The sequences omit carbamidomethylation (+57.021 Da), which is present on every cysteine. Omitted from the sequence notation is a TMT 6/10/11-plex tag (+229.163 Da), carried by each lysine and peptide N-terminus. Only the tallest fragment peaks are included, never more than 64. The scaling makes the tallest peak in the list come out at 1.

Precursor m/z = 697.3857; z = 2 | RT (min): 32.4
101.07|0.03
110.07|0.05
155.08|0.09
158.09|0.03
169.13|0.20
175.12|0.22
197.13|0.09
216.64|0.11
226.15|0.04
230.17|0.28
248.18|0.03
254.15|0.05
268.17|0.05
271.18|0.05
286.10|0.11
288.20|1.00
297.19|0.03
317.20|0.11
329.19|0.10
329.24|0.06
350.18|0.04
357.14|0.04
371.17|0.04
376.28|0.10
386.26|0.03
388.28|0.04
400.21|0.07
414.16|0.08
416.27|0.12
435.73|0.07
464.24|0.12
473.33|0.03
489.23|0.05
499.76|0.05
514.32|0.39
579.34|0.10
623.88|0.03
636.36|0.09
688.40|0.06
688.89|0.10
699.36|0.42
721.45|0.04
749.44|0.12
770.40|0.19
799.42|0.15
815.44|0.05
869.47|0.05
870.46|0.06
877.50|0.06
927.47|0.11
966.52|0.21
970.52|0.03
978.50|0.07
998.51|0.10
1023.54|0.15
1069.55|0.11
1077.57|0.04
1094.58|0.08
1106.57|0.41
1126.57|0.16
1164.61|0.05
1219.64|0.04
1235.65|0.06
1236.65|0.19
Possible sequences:
#1 SVYGLQNDIR, confident
Modifications: only the fixed ones; Theoretical neutral mass: 1392.7564 Da; Precursor mass error: +0.3 ppm; Backbone bonds with an ion: 8 of 9; Protein match: Regulator of G-protein signaling 7 (Rgs7, P49803); Protein's organism: Rattus norvegicus; Stretches of unproven order: N7-D8
Fragment annotation: immonium Q at 101.07, y1-NH3 at 158.09, y1 at 175.12, tag ion at 230.17, y2-NH3 at 271.18, y2 at 288.20, b1 at 317.20, a2 at 388.28, b2 at 416.27, b3 at 579.34, b4 at 636.36, a5 at 721.45, b5 at 749.44, y7 at 815.44, b6 at 877.50, y8 at 978.50, y9 at 1077.57, b8 at 1106.57

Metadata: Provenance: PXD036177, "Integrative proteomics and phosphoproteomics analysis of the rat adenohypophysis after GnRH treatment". The material is from Rattus norvegicus. Conditions of this sample: material: adenohypophysis; multiplexed conditions: negative control and GnRH (gonadorelin) treated. Peptides were generated by digestion with trypsin. Run on Q Exactive HF, fragmented with HCD.